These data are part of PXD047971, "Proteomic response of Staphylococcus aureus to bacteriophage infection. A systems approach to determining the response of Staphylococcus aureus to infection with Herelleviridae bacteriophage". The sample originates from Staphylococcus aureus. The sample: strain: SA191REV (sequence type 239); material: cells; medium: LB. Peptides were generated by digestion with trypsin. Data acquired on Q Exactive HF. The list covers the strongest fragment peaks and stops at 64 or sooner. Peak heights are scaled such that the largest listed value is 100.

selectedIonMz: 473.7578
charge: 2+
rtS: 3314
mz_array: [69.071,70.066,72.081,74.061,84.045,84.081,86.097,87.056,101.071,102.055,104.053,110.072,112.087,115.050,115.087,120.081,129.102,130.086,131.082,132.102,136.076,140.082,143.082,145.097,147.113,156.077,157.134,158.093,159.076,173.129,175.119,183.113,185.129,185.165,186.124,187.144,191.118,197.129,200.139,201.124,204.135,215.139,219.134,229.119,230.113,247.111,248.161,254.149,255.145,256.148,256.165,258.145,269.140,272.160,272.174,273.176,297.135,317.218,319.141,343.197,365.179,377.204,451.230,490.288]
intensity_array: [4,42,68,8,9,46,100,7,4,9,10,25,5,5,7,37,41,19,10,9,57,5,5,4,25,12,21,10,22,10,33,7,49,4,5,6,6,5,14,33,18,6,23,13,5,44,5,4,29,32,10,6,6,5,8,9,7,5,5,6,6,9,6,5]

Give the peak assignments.
147.113 y1+, 377.204 y3+, 490.288 y4+, 229.119 b2+, 129.102 y1-H2O+, 130.086 y1-NH3+, 258.145 y2-H2O+, 201.124 a2+, 72.081 immonium V, 74.061 immonium T, 84.045 immonium E-H2O, 84.081 immonium K-NH3, 86.097 immonium L/I, 102.055 immonium E

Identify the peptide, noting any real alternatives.
VEDILTEK
How sure: 99%

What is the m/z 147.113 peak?
Identity of m/z 147.113: y1+ - the last residue (K), charge 1+.

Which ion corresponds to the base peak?
The peak at m/z 86.097 is the ion immonium L/I, which here means the immonium ion of leucine or isoleucine.

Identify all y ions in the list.
y1, y3 and y4.